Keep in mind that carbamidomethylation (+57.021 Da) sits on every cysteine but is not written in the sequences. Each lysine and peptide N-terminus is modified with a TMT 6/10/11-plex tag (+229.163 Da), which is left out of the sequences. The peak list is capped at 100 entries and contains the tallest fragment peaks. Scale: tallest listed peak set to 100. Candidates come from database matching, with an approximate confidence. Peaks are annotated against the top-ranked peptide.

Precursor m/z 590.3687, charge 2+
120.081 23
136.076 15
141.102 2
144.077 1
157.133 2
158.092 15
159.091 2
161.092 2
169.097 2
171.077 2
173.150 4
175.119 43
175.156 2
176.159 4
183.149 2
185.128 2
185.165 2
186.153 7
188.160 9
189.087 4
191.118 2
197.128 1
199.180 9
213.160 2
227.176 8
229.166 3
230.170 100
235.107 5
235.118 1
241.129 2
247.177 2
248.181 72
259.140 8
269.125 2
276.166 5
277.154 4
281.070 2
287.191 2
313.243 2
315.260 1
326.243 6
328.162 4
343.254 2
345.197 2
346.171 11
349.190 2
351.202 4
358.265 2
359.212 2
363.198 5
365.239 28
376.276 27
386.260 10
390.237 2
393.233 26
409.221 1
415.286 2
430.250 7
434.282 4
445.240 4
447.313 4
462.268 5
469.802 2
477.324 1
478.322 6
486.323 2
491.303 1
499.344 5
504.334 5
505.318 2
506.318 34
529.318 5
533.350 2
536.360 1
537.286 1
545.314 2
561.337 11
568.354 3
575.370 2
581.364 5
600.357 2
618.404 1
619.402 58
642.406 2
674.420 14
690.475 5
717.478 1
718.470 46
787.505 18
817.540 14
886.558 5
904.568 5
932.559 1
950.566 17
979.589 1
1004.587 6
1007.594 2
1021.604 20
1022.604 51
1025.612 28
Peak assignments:
- y1 +R, 175.12
- y2 +T, 276.17
- y3 +S, 363.20
- y4 +V, 462.27
- y5 +V, 561.34
- y6 +L, 674.42
- y7 +L, 787.51
- b1 +Y, 393.23
- b2 +L, 506.32
- b3 +L, 619.40
- b4 +V, 718.47
- b5 +V, 817.54
- b6 +S, 904.57
- y1-17, 158.09
- y2-17, 259.14
- y3-17, 346.17
- y4-17, 445.24
- b6-18, 886.56
- a1, 365.24
- a2, 478.32
- a4, 690.48
- precursor-18^2, 581.36
- internal ST-28, 161.09
- internal ST-18, 171.08
- internal LV-28, 185.17
- internal ST, 189.09
- internal LL-28, 199.18
- internal LV, 213.16
- internal LL, 227.18
- internal LLV, 326.24
- imm Y, 136.08
- cleaved tag, 230.17
Possible sequences:
#1 YLLVVSTR	0.99
Mods: only the fixed ones; Molecular formula: C52[13C]4H95N12[15N]O14; Share of listed intensity explained: 57%; Bonds covered: 7 of 7; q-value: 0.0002; Protein match: Protein phosphatase Slingshot homolog 3 (SSH3, Q8TE77); Location: 127-134; Stretches of unproven order: none

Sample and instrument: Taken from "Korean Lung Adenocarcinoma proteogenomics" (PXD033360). Taxon: Homo sapiens. Recorded for this sample: material: lung tissue; clinical group: never-smoker lung adenocarcinoma without EGFR or ALK alteration; extract: tryptic peptides, high-pH reversed-phase fraction, global proteome; fraction: 4. Proteolysis was carried out with trypsin. Which instrument and fragmentation? Q Exactive and HCD.